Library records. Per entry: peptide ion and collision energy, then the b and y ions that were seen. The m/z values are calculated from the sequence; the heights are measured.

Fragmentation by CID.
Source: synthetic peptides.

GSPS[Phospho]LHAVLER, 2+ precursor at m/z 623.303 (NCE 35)
175.119 Th / 10 <y1>
304.162 Th / 40 <y2>
330.131 Th / 10 <b6^2>
362.709 Th / 30 <y6^2>
417.246 Th / 150 <y3>
419.251 Th / 20 <y7^2>
502.750 Th / 999 <y8^2>
516.314 Th / 110 <y4>
522.196 Th / 20 <b5>
536.247 Th / 40 <b10^2>
551.276 Th / 879 <y9^2>
587.351 Th / 220 <y5>
594.792 Th / 140 <y10^2>
659.255 Th / 30 <b6>
724.410 Th / 190 <y6>
730.292 Th / 30 <b7>
829.360 Th / 50 <b8>
837.494 Th / 60 <y7>
942.444 Th / 20 <b9>
1004.492 Th / 30 <y8>
1071.487 Th / 40 <b10>

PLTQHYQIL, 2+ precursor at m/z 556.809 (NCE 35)
211.144 Th / 40 <b2>
245.186 Th / 180 <y2>
312.192 Th / 20 <b3>
373.245 Th / 20 <y3>
401.216 Th / 20 <y6^2>
434.719 Th / 689 <b7^2>
440.250 Th / 30 <b4>
491.261 Th / 999 <b8^2>
536.308 Th / 60 <y4>
577.309 Th / 90 <b5>
673.367 Th / 40 <y5>
740.373 Th / 100 <b6>
801.425 Th / 10 <y6>
868.431 Th / 440 <b7>
902.473 Th / 130 <y7>
981.515 Th / 50 <b8>
1015.557 Th / 10 <y8>

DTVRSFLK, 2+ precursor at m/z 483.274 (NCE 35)
147.113 Th / 90 <y1>
217.082 Th / 20 <b2>
260.197 Th / 50 <y2>
353.680 Th / 20 <b6^2>
375.237 Th / 50 <y6^2>
407.265 Th / 20 <y3>
410.222 Th / 20 <b7^2>
425.761 Th / 999 <y7^2>
472.251 Th / 70 <b4>
494.297 Th / 50 <y4>
559.283 Th / 30 <b5>
650.398 Th / 60 <y5>
706.352 Th / 240 <b6>
749.467 Th / 60 <y6>
819.436 Th / 699 <b7>

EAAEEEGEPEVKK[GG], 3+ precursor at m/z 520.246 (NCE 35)
201.087 Th / 170 <b2>
244.663 Th / 90 <y3^2>
261.156 Th / 30 <y1>
272.124 Th / 10 <b3>
357.711 Th / 999 <y5^2>
389.251 Th / 40 <y2>
401.167 Th / 60 <b4>
422.232 Th / 30 <y6^2>
450.743 Th / 270 <y7^2>
488.319 Th / 60 <y3>
530.209 Th / 20 <b5>
579.786 Th / 470 <y9^2>
617.362 Th / 10 <y4>
644.307 Th / 130 <y10^2>
649.791 Th / 40 <b12^2>
659.252 Th / 30 <b6>
679.825 Th / 879 <y11^2>
714.414 Th / 160 <y5>
715.344 Th / 60 <y12^2>
716.273 Th / 20 <b7>
845.316 Th / 70 <b8>

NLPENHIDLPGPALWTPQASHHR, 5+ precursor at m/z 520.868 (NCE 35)
228.134 Th / 171 <b2>
368.186 Th / 29 <y6^2>
373.853 Th / 143 <y9^3>
409.711 Th / 57 <b7^2>
411.548 Th / 114 <y10^3>
416.712 Th / 257 <y7^2>
435.227 Th / 57 <y11^3>
467.236 Th / 400 <y8^2>
560.276 Th / 999 <y9^2>
600.804 Th / 200 <b11^2>
607.306 Th / 29 <y5>
616.818 Th / 400 <y10^2>
649.330 Th / 57 <b12^2>
652.336 Th / 57 <y11^2>
684.849 Th / 571 <b13^2>
741.391 Th / 228 <b14^2>
777.900 Th / 57 <y14^2>

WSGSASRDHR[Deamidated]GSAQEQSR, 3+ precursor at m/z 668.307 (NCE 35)
262.151 Th / 30 <y2>
274.119 Th / 80 <b2>
324.159 Th / 20 <y5^2>
331.140 Th / 20 <b3>
359.678 Th / 20 <y6^2>
390.210 Th / 120 <y3>
418.172 Th / 50 <b4>
431.704 Th / 40 <y8^2>
489.209 Th / 10 <b5>
492.718 Th / 200 <b9^2>
510.247 Th / 90 <y9^2>
519.252 Th / 60 <y4>
571.260 Th / 280 <b10^2>
576.241 Th / 20 <b6>
578.776 Th / 240 <y10^2>
599.771 Th / 90 <b11^2>
636.290 Th / 589 <y11^2>
643.287 Th / 100 <b12^2>
647.311 Th / 509 <y5>
714.340 Th / 30 <y12^2>
718.348 Th / 60 <y6>
732.342 Th / 30 <b7>
742.835 Th / 50 <b14^2>
757.856 Th / 140 <y13^2>
793.375 Th / 130 <y14^2>
805.380 Th / 100 <y7>
807.356 Th / 80 <b15^2>
836.891 Th / 70 <y15^2>
847.369 Th / 160 <b8>
862.401 Th / 999 <y8>
865.402 Th / 789 <y16^2>
871.385 Th / 20 <b16^2>
908.918 Th / 430 <y17^2>
914.901 Th / 40 <b17^2>
984.428 Th / 180 <b9>
1019.486 Th / 70 <y9>
1156.545 Th / 20 <y10>